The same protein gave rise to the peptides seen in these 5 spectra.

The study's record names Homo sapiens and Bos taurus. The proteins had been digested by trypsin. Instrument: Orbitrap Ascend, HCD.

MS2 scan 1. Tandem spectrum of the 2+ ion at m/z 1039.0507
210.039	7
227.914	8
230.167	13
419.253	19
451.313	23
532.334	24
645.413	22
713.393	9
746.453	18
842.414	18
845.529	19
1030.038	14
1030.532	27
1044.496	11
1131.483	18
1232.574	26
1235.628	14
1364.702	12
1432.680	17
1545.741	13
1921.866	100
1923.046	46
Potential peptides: {"(tmtpro)-NLLTVTSSDEMMK(tmtpro)": 0.99}
Ion assignments:
m/z 451.313: y(1)
m/z 713.393: y(3)
m/z 1044.496: y(6)
m/z 1232.574: y(8)
m/z 1432.680: y(10)
m/z 1545.741: y(11)
m/z 419.253: b(1)
m/z 532.334: b(2)
m/z 645.413: b(3)
m/z 746.453: b(4)
m/z 845.529: b(5)
m/z 1364.702: b(10)
m/z 1030.038: parent-H2O++
m/z 1030.532: parent-NH3++

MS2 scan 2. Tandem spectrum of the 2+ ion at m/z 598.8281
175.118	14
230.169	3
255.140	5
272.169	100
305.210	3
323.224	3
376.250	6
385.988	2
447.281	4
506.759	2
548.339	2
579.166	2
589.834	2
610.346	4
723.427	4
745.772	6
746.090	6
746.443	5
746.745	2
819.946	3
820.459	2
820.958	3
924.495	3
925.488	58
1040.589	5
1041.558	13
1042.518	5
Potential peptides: {"(tmtpro)-AAYLSDPR": 0.99}
Ion assignments:
m/z 175.118: y(1)
m/z 272.169: y(2)
m/z 376.250: b(1)
m/z 447.281: b(2)
m/z 610.346: b(3)
m/z 723.427: b(4)
m/z 925.488: b(6)
m/z 255.140: y(2)-NH3
m/z 305.210: whole tag

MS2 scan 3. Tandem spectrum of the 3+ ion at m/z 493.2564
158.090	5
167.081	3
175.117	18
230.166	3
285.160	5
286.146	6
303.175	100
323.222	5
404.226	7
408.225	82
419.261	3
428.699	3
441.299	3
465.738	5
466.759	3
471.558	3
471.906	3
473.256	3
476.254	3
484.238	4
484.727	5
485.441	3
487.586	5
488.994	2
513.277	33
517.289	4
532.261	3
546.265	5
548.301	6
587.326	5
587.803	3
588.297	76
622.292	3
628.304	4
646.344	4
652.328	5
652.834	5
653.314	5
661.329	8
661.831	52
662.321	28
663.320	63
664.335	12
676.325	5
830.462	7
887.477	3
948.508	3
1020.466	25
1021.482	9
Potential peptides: {"(tmtpro)-GGEDLRQDQR": 0.99}
Ion assignments:
m/z 175.117: y(1)
m/z 303.175: y(2)
m/z 546.265: y(4)
m/z 408.225: y(6)++
m/z 465.738: y(7)++
m/z 419.261: b(2)
m/z 548.301: b(3)
m/z 663.320: b(4)
m/z 466.759: b(6)++
m/z 588.297: b(8)++
m/z 652.328: b(9)++
m/z 158.090: y(1)-NH3
m/z 286.146: y(2)-NH3
m/z 487.586: parent-NH3+++
m/z 513.277: internal DLRQ
m/z 652.834: b(9)++ iso1

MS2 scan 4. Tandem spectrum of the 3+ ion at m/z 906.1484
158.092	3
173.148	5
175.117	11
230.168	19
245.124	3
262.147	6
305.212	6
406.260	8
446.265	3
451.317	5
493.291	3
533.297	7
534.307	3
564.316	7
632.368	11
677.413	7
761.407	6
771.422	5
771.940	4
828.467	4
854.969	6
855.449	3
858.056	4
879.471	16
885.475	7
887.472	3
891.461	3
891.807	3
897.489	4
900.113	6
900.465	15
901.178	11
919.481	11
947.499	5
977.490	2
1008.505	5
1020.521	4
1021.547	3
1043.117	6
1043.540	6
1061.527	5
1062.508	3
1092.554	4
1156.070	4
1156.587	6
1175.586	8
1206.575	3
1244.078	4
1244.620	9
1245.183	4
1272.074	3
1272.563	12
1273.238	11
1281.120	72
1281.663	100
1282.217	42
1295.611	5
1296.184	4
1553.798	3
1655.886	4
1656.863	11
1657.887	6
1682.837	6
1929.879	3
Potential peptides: {"(tmtpro)-TSALSDETK(tmtpro)NNWEVSALSR": 0.99}
Ion assignments:
m/z 175.117: y(1)
m/z 262.147: y(2)
m/z 446.265: y(4)
m/z 533.297: y(5)
m/z 632.368: y(6)
m/z 761.407: y(7)
m/z 947.499: y(8)
m/z 1061.527: y(9)
m/z 1175.586: y(10)
m/z 854.969: y(12)++
m/z 919.481: y(13)++
m/z 1020.521: y(15)++
m/z 1156.070: y(18)++
m/z 406.260: b(1)
m/z 493.291: b(2)
m/z 564.316: b(3)
m/z 677.413: b(4)
m/z 879.471: b(6)
m/z 1008.505: b(7)
m/z 771.422: b(9)++
m/z 1655.886: b(10)
m/z 828.467: b(10)++
m/z 885.475: b(11)++
m/z 1092.554: b(14)++
m/z 158.092: y(1)-NH3
m/z 245.124: y(2)-NH3
m/z 1043.540: y(9)-H2O
m/z 900.465: parent-NH3+++
m/z 305.212: whole tag

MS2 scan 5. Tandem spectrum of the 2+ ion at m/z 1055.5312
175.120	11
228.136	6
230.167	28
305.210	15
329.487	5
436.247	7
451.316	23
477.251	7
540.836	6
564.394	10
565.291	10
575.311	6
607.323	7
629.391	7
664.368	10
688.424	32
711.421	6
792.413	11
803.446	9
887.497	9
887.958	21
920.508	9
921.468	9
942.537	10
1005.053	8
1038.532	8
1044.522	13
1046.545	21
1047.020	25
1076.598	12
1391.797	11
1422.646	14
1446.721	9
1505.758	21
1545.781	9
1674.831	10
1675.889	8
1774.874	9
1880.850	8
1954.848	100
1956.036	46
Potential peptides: {"(tmtpro)-MEVQEQEEDISSLIR": 0.99}
Ion assignments:
m/z 175.120: y(1)
m/z 688.424: y(6)
m/z 803.446: y(7)
m/z 1446.721: y(12)
m/z 1545.781: y(13)
m/z 1674.831: y(14)
m/z 436.247: b(1)
m/z 565.291: b(2)
m/z 664.368: b(3)
m/z 792.413: b(4)
m/z 921.468: b(5)
m/z 1422.646: b(9)
m/z 1044.522: y(9)-NH3
m/z 1046.545: parent-H2O++
m/z 1047.020: parent-NH3++

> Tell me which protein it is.
DNA-dependent protein kinase catalytic subunit (PRKDC, P78527, Homo sapiens).